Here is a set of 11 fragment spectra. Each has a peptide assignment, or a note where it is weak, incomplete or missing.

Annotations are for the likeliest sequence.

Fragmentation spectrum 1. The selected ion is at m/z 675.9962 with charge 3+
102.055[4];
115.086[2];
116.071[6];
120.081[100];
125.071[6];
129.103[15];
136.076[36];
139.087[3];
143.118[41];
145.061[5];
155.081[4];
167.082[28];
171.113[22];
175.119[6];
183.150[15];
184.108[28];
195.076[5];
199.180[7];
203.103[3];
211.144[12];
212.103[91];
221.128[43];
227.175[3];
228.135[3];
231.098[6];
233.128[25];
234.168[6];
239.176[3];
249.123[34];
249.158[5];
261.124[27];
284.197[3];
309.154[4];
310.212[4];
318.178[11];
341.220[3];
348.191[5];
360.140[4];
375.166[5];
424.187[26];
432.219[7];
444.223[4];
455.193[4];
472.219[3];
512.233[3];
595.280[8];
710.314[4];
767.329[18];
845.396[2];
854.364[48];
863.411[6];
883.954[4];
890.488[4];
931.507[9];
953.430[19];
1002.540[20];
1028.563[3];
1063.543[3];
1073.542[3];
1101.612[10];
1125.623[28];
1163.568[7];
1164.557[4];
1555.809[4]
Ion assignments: 854.364 y8, 143.118 a2, 136.076 immonium Y, 171.113 b2, 953.430 y9, 767.329 y7, 129.103 y1-H2O, 318.178 y3, 595.280 y5, 432.219 y4, 1163.568 y11, 863.411 b8, 375.166 y7-H2O(2+), 710.314 y6, 360.140 SE[+14.0157]E internal, 310.212 PLV internal, 102.055 immonium E, 1073.542 b10, 284.197 b3, 341.220 b4, 845.396 b8-H2O
Candidates, best first:
#1 GILGYSE[+14.0157]EPLVSGDYNGNK - 0.45
#2 GILGYSEE[+14.0157]PLVSGDYNGNK - 0.45

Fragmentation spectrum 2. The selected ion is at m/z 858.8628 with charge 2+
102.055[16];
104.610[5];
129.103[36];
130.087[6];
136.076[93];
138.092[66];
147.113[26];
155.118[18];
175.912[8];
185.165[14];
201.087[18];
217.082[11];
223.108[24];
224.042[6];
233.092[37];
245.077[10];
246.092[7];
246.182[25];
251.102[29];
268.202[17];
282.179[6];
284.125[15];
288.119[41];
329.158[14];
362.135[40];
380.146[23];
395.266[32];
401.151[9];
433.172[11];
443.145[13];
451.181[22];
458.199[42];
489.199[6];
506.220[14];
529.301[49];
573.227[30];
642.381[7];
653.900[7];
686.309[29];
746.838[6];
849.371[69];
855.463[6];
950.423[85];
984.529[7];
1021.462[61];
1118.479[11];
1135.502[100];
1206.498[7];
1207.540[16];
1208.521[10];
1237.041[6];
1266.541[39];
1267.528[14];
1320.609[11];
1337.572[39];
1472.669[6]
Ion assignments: 1135.502 y10, 136.076 immonium Y, 950.423 y8, 849.371 y7, 1021.462 y9, 458.199 y4, 288.119 SEA internal, 362.135 b3-H2O, 1337.572 y12, 1266.541 y11, 233.092 b2-H2O, 573.227 y5, 686.309 y6, 251.102 b2, 223.108 a2, 380.146 b3, 451.181 b4, 201.087 EA internal, 102.055 immonium E, 329.158 y3, 217.082 SE internal, 433.172 b4-H2O, 1118.479 y10-NH3, 245.077 DE internal, 246.092 MN internal
Candidates, best first:
#1 YSEAMNATYLDEN[-17.0265]GR - 0.70

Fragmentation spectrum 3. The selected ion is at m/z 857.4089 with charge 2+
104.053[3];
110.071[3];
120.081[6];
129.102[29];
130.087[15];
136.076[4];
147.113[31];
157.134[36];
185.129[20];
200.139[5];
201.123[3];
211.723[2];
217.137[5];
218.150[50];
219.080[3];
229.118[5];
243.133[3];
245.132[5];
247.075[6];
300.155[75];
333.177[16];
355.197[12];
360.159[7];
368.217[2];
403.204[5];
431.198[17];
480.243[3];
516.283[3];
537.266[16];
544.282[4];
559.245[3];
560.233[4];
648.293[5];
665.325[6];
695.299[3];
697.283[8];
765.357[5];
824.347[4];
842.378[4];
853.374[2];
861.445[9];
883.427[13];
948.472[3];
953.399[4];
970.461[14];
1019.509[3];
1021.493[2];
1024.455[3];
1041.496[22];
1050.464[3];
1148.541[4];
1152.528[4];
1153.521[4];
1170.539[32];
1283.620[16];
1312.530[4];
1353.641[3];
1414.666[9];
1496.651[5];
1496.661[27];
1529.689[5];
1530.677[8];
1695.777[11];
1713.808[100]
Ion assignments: 1713.808 precursor, 300.155 b3, 218.150 y2, 157.134 a2, 1170.539 y11, 147.113 y1, 129.102 y1-H2O, 1496.661 b14, 185.129 b2, 431.198 b4, 333.177 y3, 537.266 y5, 1283.620 y12, 130.087 y1-NH3, 355.197 ASPV internal, 861.445 y8, 1414.666 y13, 360.159 LDM internal, 665.325 y6, 247.075 DM internal, 120.081 immonium F, 648.293 y6-NH3, 200.139 y2-H2O, 1529.689 y14, 765.357 y14(2+), 245.132 ML internal, 229.118 LD internal, 217.137 ML-CO internal, 1153.521 y11-NH3, 544.282 b5, 1152.528 y11-H2O, 1019.509 y10, 219.080 DM-CO internal, 516.283 a5, 480.243 y4, 201.123 y2-NH3, 948.472 y9, 104.053 immonium M, 695.299 b6, 853.374 b8
Candidates, best first:
#1 ALDMLEASPVQGFDAK, carrying a sodium ion in place of a proton (+21.982 Da) at an undetermined site - 0.90

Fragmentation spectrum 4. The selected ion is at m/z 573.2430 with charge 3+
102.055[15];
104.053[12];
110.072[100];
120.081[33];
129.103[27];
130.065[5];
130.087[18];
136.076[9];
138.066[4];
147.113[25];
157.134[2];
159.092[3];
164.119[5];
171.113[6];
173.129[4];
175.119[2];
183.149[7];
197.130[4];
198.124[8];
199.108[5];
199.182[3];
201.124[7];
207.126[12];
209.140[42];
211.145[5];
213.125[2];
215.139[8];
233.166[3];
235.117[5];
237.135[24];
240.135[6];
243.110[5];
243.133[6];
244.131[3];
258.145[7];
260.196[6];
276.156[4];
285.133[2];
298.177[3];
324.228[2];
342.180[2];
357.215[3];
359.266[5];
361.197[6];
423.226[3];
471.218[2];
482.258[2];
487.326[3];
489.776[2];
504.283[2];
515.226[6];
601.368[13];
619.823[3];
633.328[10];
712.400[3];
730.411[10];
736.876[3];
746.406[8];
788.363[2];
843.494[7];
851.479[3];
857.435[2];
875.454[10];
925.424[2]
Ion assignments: 110.072 immonium H, 209.140 a2, 120.081 immonium F, 129.103 y1-H2O, 147.113 y1, 237.135 b2, 130.087 y1-NH3, 102.055 immonium E, 104.053 immonium M, 136.076 immonium Y, 258.145 y2-H2O, 515.226 b4, 276.156 y2, 423.226 y3, 159.092 immonium W, 788.363 y5, 925.424 y6, 285.133 HF internal
Candidates, best first:
#1 HVYDMM[+15.9949]HFW[+31.9898]FEK - 0.55
#2 HVYDM[+15.9949]MHFW[+31.9898]FEK - 0.35

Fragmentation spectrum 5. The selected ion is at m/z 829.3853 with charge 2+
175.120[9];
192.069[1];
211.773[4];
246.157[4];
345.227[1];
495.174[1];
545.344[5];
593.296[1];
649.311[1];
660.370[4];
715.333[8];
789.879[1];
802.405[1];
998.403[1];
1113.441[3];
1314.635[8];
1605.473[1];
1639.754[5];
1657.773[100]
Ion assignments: 1657.773 precursor, 175.120 y1, 1314.635 y12, 715.333 y13(2+), 545.344 y5, 660.370 y6, 246.157 y2, 1113.441 b10, 345.227 y3, 998.403 b9, 495.174 b4, 649.311 y12-NH3(2+)
Candidates, best first:
#1 LDDEGAFIDDSIVAR plus a sodium ion in place of a proton (+21.982 Da), site not determined - 0.90

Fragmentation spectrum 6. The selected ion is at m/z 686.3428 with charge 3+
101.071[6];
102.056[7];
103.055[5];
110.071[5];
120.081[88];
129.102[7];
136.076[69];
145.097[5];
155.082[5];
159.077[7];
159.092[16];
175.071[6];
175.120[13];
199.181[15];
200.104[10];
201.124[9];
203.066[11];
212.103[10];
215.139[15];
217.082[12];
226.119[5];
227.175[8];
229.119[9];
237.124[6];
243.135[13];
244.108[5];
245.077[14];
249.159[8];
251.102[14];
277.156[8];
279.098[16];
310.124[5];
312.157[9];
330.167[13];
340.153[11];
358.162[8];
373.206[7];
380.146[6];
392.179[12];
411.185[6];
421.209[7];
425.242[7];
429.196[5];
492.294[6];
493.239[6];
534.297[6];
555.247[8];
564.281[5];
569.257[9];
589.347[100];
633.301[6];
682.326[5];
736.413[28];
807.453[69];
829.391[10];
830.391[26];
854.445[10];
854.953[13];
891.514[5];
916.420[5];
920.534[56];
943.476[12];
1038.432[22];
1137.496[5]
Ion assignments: -
Candidates, best first: no reliable match

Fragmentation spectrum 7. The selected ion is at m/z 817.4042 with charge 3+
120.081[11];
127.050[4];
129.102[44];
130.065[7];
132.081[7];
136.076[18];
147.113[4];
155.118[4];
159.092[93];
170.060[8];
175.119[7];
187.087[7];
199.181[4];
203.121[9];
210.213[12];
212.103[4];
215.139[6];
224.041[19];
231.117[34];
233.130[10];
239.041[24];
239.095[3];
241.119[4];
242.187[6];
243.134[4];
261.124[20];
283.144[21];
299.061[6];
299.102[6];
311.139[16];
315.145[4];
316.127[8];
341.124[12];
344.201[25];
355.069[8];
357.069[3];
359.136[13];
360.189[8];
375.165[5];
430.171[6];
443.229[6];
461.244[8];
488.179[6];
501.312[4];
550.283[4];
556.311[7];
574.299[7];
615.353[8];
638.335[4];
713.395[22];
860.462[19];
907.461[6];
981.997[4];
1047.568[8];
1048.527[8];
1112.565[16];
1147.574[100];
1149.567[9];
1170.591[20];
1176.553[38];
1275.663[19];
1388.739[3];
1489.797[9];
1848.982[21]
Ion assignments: 1147.574 y9, 159.092 immonium W, 1848.982 y15, 1275.663 y10, 136.076 immonium Y, 359.136 b3, 341.124 b3-H2O, 1489.797 y12, 360.189 PYV internal, 615.353 y5, 175.119 y1, 574.299 y9(2+), 488.179 b4, 430.171 WEN internal, 907.461 y7, 375.165 NPY internal, 638.335 y10(2+), 1388.739 y11
Candidates, best first:
#1 GDWENPYVTLKPE[+14.0157]YEAQQIR - 0.85

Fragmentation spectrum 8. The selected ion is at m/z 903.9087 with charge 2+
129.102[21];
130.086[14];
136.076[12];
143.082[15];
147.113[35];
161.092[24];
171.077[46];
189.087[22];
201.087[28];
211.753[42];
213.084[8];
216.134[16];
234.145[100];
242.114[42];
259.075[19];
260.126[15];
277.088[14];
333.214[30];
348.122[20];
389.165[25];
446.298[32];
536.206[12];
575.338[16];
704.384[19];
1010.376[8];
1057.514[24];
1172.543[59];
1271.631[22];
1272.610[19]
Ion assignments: 234.145 y2, 1172.543 y9, 171.077 b2-H2O, 242.114 b3-H2O, 147.113 y1, 446.298 y4, 333.214 y3, 201.087 AE internal, 389.165 b4, 1057.514 y8, 161.092 a2, 1271.631 y10, 189.087 b2, 129.102 y1-H2O, 348.122 AEM[+15.9949] internal, 259.075 EM[+15.9949]-H2O internal, 704.384 y6, 575.338 y5, 216.134 y2-H2O, 260.126 b3, 277.088 EM[+15.9949] internal, 130.086 y1-NH3, 136.076 immonium Y, 536.206 b5
Candidates, best first:
#1 TSAEM[+15.9949]VDW[+3.9949]YEELVSK - 0.90

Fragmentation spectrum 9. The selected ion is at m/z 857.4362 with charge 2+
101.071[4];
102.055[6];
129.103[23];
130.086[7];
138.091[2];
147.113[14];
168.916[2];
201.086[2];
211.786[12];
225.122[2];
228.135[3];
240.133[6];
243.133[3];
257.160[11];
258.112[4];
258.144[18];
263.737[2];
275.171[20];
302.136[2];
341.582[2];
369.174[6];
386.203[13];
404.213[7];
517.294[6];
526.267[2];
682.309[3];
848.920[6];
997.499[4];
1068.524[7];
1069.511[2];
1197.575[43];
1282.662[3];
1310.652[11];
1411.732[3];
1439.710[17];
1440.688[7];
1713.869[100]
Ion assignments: 1713.869 precursor, 1197.575 b11, 129.103 y1-H2O, 275.171 y2, 258.144 y2-NH3, 1439.710 b13, 147.113 y1, 386.203 y3-H2O, 1310.652 b12, 257.160 y2-H2O, 404.213 y3, 1068.524 b10, 130.086 y1-NH3, 517.294 y4, 848.920 precursor-NH3(2+), 102.055 immonium E, 997.499 b9, 101.071 immonium Q, 243.133 EI internal, 1282.662 a12, 682.309 b6, 302.136 TAE internal, 201.086 AE internal, 225.122 EI-H2O internal
Candidates, best first:
#1 AN[-17.0265]EIRDLTTAEIEQK - 0.65

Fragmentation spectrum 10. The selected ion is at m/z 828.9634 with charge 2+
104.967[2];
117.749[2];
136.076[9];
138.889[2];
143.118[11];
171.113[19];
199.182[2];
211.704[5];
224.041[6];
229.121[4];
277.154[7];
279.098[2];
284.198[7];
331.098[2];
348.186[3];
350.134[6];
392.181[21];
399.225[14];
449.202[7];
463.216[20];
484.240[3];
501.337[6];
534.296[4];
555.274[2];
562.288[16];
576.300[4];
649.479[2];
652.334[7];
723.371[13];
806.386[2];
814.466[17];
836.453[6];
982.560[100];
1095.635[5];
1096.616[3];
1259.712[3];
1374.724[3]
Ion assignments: 982.560 y10, 392.181 LDY internal, 171.113 b2, 814.466 y8, 562.288 b5, 399.225 b4, 143.118 a2, 136.076 immonium Y, 284.198 b3, 277.154 YL internal, 501.337 y5, 1095.635 y11, 534.296 a5, 229.121 LD internal, 484.240 PTDVA internal, 279.098 DY internal
Candidates, best first:
#1 AVLDYLPAPTDVAAIK - 0.90

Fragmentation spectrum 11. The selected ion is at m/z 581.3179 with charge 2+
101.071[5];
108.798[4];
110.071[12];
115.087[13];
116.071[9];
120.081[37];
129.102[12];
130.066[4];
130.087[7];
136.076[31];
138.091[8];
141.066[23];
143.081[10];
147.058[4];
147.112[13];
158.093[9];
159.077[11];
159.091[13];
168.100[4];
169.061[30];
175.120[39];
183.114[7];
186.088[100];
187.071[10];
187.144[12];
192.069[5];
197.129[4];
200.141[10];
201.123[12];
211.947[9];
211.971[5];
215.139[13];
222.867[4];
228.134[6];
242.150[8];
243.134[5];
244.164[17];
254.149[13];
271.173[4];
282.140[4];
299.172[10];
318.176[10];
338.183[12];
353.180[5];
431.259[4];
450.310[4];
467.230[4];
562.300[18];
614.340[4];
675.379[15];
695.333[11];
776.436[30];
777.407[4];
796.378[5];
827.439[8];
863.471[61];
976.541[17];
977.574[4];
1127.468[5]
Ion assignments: 186.088 b2, 863.471 y7, 175.120 y1, 169.061 b2-NH3, 776.436 y6, 562.300 y4, 976.541 y8, 675.379 y5, 215.139 TL internal, 187.144 TL-CO internal, 201.123 LS internal, 318.176 y2, 200.141 NL-CO internal, 299.172 b3, 158.093 a2, 827.439 b8-NH3, 183.114 LS-H2O internal, 228.134 NL internal, 197.129 TL-H2O internal, 431.259 y3, 282.140 b3-NH3, 271.173 a3
Candidates, best first:
#1 ANLSTLMIE[+14.0157]R - 0.90

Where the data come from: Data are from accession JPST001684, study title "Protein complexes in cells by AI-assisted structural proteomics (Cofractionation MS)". The analysed material came from Bacillus subtilis subsp. subtilis str. 168. The protease used was trypsin. Measured on Q Exactive.